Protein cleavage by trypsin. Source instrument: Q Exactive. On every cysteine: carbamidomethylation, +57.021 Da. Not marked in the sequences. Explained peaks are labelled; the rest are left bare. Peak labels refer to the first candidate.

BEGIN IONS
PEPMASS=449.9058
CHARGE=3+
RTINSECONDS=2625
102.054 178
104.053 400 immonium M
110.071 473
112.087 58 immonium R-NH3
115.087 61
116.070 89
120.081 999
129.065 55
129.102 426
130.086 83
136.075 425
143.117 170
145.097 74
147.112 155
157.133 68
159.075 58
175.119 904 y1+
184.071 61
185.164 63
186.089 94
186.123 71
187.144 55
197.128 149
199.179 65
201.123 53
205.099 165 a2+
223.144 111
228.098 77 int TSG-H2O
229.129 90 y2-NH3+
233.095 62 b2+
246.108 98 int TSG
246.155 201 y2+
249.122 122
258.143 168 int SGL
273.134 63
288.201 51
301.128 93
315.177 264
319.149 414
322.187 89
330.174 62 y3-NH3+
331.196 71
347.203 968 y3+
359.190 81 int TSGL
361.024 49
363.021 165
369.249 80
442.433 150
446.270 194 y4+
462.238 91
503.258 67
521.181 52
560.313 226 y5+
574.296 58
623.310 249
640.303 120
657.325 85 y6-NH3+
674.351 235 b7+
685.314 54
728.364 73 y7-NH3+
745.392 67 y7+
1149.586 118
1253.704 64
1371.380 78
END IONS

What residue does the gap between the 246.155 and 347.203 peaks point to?
The gap comes to 101.048. The residue that fits is threonine (T), residue mass 101.048.

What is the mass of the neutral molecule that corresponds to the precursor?
From (m/z − 1.00728) × 3 we get 1346.696 Da.

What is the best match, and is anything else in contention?
1. MTSGLLANNVTAR - 99%

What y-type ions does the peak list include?
y1, y2, y3, y4, y5 and y7.

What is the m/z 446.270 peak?
The ion y4+ accounts for m/z 446.270: the last 4 residues (VTAR), charge 1+.

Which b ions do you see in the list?
b2 and b7.

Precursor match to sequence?
m/z calculated: 449.9065. Resulting error: -1.5 ppm.